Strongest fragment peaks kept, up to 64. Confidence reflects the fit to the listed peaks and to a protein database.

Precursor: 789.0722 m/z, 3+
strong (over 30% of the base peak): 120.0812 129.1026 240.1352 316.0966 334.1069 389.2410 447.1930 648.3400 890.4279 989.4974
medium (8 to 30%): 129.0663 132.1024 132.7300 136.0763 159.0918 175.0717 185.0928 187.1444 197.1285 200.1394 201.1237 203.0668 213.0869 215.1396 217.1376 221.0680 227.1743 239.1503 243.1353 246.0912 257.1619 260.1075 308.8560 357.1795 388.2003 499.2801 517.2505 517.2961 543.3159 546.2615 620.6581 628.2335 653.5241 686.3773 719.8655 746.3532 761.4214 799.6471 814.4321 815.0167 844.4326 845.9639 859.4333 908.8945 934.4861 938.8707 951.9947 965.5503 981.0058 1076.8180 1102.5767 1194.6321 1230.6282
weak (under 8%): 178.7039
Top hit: DSMLVSKEVIEQMNIMQKEL
Probability correct: 0.90
Chemical formula: C100H173N25O34S3 | Theoretical neutral mass: 2364.1739 Da | Mass error: +8.8 ppm | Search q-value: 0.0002 | From protein: Unconventional myosin-Va isoform X1 (LOC113499869, A0A7E5W6V9) | Order not fixed by the main ion series: D1-S2, S6-E8, E11-N14, K18-E19
Identified fragments: 132.10 is y1, 389.24 is y3, 517.30 is y4, 648.34 is y5, 761.42 is y6, 203.07 is b2, 334.11 is b3, 447.19 is b4, 546.26 is b5, 890.43 is b8, 989.50 is b9, 1102.58 is b10, 859.43 is b15^2+, 243.14 is y2-H2O, 316.10 is b3-H2O, 175.07 is a2, 388.20 is internal-MQK

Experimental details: Sample source (organism): Trichoplusia ni. Human UBR4/KCMF1/CALM1 E4 ubiquitin ligase complexes (wild type and deletions of the KCMF1 ZZ-DZB domain, the UBR4 BS2 domain or the UBR4 UBL domain) were purified from insect cells. LC-MS identified insect proteins that copurify with the complexes, looking for proteins lost on domain deletion. Digests with three proteases were used to map the native N-termini of the copurified proteins. Each run is a combined search result covering several complex variants. Conditions of this sample: strain: High Five cells; material: purified recombinant human UBR4/KCMF1/CALM1 complex with copurified insect proteins; extract: HisTrap affinity and size-exclusion purification. Cleavage enzyme: Asp-N. The instrument in this experiment was Orbitrap Exploris 480; ions were fragmented by HCD.